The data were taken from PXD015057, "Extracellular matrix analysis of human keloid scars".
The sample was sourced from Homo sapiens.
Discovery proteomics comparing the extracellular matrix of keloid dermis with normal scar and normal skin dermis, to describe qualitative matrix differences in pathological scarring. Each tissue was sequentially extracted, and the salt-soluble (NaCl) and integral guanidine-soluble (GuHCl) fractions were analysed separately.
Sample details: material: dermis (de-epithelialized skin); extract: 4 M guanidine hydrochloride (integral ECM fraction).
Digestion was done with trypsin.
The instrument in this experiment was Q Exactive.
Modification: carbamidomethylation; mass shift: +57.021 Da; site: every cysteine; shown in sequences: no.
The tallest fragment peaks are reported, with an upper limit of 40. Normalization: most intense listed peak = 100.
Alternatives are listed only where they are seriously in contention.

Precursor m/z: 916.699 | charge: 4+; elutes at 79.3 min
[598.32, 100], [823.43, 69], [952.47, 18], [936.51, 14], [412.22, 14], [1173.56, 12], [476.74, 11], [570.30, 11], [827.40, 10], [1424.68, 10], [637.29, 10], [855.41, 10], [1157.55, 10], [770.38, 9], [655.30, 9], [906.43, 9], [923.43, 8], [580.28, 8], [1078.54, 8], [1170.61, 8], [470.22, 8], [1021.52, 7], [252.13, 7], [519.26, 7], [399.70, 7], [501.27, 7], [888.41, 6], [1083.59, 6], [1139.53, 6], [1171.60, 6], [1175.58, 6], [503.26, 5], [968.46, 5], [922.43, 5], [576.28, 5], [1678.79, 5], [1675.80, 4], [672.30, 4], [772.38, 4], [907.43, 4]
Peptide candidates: {"TGDAGPVGPPGPP(+15.99)GPPGPPGPPSAGFDFSFLPQPPQEK": "very low, 20%", "TGDAGPVGPPGPPGPP(+15.99)GPPGPPSAGFDFSFLPQPPQEK": "very low, 10%", "TGDAGPVGPP(+15.99)GPPGPPGPPGPPSAGFDFSFLPQPPQEK": "very low, 5%", "another sequence or form": "medium, 65%"}
Localization is not certain.
Measured neutral mass: 3662.767 Da
What each peak is, taking the likeliest candidate:
- y5, 598.32
- y7, 823.43
- y8, 936.51
- y7(2+), 412.22
- b14, 1173.56
- b17, 1424.68
- b8-H2O, 637.29
- b8, 655.30
- b11, 906.43
- b7-H2O, 580.28
- y10, 1170.61
- internal GPP, 252.13
- internal PPGPP(+15.99)G, 519.26
- y4, 501.27
- b11-H2O, 888.41
- y9, 1083.59
- internal PPGPPG, 503.26
- b20, 1675.80